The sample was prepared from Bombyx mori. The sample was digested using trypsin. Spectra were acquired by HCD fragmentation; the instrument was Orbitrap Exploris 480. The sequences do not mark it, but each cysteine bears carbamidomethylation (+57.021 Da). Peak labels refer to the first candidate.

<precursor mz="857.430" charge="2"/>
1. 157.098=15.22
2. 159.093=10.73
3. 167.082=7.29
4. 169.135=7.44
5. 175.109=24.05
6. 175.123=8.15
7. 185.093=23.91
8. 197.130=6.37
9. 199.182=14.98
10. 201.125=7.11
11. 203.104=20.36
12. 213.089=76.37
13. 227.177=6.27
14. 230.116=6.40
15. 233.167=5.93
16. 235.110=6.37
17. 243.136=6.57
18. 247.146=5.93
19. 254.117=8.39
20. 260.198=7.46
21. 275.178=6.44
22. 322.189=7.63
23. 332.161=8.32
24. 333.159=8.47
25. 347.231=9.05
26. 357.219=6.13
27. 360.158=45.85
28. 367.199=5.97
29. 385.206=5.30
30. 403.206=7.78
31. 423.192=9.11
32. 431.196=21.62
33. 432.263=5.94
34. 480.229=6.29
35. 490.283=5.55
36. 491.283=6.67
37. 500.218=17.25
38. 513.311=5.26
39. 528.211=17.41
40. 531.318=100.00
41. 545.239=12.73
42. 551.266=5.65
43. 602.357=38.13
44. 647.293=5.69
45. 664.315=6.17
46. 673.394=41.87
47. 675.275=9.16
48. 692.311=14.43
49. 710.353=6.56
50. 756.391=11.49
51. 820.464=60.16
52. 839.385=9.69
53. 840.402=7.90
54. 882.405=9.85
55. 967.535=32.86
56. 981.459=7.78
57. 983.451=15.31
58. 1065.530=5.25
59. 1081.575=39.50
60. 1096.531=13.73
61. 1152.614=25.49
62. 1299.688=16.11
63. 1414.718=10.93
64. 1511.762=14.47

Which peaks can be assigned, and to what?
a2 (175.109), b2-H2O (185.093), internal-SI (201.125), b2 (203.104), internal-PD (213.089), y2 (260.198), internal-FAN (333.159), y3 (347.231), internal-PDF (360.158), internal-PDFA (431.196), internal-FANF (480.229), y5-H2O (513.311), y5 (531.318), internal-PDFAN (545.239), y6 (602.357), y7 (673.394), internal-PDFANF (692.311), y14²⁺ (756.391), y8 (820.464), y9 (967.535), y10 (1081.575), y11 (1152.614), y12 (1299.688), y13 (1414.718), y14 (1511.762)

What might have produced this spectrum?
TTPDFANFFAAPSSIK
Est. probability: 99%

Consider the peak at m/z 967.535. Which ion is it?
m/z 967.535 corresponds to y9, i.e. the last 9 residues (FFAAPSSIK), charge 1+.

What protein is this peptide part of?
Apolipophorins (A0A8R2AHC4), residues 2682 to 2697 (other genes whose proteins hold it: 1).

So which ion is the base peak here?
m/z 531.318 is assigned as y5, that is, the last 5 residues (PSSIK), charge 1+.

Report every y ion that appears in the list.
y2, y3, y5, y6, y7, y8, y9, y10, y11, y12, y13 and y14.